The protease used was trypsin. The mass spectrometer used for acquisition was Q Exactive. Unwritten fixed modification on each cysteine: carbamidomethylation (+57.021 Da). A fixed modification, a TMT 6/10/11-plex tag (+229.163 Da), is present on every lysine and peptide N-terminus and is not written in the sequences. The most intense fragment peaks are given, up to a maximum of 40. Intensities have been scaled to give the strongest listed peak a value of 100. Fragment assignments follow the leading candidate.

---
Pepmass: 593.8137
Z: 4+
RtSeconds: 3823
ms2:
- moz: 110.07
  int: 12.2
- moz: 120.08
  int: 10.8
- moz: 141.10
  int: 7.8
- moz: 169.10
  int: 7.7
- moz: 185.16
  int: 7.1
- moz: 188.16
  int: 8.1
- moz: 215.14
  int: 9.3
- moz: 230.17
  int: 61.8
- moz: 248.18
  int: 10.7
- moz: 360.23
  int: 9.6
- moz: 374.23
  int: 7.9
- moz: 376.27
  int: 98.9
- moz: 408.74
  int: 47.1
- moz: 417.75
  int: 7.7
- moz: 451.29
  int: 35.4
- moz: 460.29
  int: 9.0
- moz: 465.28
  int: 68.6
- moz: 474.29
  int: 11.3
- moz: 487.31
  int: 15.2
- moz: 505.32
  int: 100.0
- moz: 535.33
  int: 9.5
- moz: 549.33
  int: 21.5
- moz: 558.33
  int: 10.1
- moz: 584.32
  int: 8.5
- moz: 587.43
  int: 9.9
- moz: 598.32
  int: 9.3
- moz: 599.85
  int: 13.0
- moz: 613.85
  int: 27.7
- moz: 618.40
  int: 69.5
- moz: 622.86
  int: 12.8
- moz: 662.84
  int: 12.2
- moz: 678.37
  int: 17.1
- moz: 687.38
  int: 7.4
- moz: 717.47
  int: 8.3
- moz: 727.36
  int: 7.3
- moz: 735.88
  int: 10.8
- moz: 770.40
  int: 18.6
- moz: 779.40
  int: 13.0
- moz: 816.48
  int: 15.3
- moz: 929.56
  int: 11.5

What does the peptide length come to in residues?
Residue count: 14.

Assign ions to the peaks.
376.27 y1 | 505.32 y2 | 618.40 y3 | 717.47 y4 | 587.43 b1 | 374.23 b2^2 | 598.32 b6^2 | 662.84 b7^2 | 727.36 b8^2 | 487.31 y2-H2O | 816.48 b3-H3PO4 | 408.74 b3-H3PO4^2 | 929.56 b4-H3PO4 | 465.28 b4-H3PO4^2 | 549.33 b6-H3PO4^2 | 613.85 b7-H3PO4^2 | 678.37 b8-H3PO4^2 | 735.88 b9-H3PO4^2 | 779.40 b10-H3PO4^2 | 141.10 internal-PA-CO | 169.10 internal-PA | 230.17 cleaved tag

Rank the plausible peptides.
* KCS[+79.9663]LPAEEDSVLEK	0.99

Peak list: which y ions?
y1, y2, y3 and y4.

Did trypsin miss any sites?
Yes; the enzyme missed 1, after K1.

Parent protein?
Microtubule-associated protein 4 (MAP4, P27816), residues 634 to 647.

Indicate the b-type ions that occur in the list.
b1, b2, b6, b7 and b8.